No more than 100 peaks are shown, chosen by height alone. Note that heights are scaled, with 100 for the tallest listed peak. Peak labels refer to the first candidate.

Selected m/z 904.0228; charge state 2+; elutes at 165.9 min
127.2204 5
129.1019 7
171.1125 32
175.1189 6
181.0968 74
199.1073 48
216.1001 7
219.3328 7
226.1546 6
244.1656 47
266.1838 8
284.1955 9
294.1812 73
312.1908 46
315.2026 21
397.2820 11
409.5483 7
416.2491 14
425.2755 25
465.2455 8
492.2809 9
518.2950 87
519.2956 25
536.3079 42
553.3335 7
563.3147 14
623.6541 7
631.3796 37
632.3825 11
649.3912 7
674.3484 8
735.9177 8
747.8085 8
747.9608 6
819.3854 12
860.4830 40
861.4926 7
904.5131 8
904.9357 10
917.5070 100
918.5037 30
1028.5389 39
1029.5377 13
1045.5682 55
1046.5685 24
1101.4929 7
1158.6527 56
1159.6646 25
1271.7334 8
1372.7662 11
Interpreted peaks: 244.1656 y2 | 315.2026 y3 | 416.2491 y4 | 563.3147 y5 | 860.4830 y8 | 917.5070 y9 | 1045.5682 y10 | 1158.6527 y11 | 1271.7334 y12 | 1372.7662 y13 | 536.3079 b5 | 649.3912 b6 | 129.1019 y1-H2O | 226.1546 y2-H2O | 1028.5389 y10-NH3 | 518.2950 b5-H2O | 631.3796 b6-H2O | 171.1125 int(PT-CO) | 181.0968 int(PT-H2O) | 199.1073 int(PT) | 294.1812 int(LPT-H2O) | 312.1908 int(LPT) | 425.2755 int(LLPT) | 553.3335 int(PTLLQ) | 519.2956 b5-H2O iso1 | 632.3825 b6-H2O iso1 | 861.4926 y8 iso1 | 918.5037 y9 iso1 | 1029.5377 y10-NH3 iso1 | 1046.5685 y10 iso1 | 1159.6646 y11 iso1
ID: [Gln->pyro-Glu]-QLLPTLLQGPSIFTAPK
Conf.: 99%
Not ruled out: none found
Mods: cyclisation to pyroglutamate on the N-terminus; Calculated monoisotopic mass: 1806.0291 Da; Bonds covered: 10 of 16; Taxon: Mus musculus; Residues whose order the peaks leave open: Q1-P4, P10-I12, P16-K17

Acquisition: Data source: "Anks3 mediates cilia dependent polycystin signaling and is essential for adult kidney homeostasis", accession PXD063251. The sample under study is from Mus musculus. Digestion was done with trypsin. Mass spectrometer used: Q Exactive Plus.